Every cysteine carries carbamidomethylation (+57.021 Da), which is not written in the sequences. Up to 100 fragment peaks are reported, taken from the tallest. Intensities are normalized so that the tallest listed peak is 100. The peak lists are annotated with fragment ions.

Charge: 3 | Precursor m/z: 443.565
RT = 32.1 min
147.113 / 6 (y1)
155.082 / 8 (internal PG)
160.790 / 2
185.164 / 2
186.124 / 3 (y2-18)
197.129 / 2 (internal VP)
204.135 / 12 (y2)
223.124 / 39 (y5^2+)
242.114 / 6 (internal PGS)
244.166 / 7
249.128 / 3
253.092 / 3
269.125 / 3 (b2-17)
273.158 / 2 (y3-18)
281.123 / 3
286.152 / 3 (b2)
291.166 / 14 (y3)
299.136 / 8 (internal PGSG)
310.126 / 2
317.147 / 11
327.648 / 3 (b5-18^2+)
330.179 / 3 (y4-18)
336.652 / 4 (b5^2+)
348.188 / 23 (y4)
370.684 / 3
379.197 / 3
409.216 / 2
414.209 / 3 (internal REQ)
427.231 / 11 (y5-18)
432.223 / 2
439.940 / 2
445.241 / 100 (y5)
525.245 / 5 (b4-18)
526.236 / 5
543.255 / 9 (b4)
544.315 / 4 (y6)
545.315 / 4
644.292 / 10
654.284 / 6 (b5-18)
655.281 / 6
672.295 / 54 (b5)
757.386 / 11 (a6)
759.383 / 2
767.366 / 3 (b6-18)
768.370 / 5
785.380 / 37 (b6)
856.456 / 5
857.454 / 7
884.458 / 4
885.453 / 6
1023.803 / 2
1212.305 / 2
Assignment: EREQELVPGSGK
Estimated probability: 99%
Modifications: none | Matched intensity: 79% | Protein match: Large ribosomal subunit protein eL13 (BV898_06792, A0A1W0WVI1) | Protein's organism: Hypsibius exemplaris | Observed mass: 1327.673 Da | Order not fixed by the main ion series: E1-R2, E3-Q4

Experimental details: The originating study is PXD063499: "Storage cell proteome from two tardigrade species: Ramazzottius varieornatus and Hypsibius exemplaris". Organisms in this study: Ramazzottius varieornatus and Hypsibius exemplaris. Sample details: material: storage cells; treatment: starved 48 h. The protease used was trypsin. The fragmentation method was HCD, and the measurements were made on Orbitrap Exploris 480.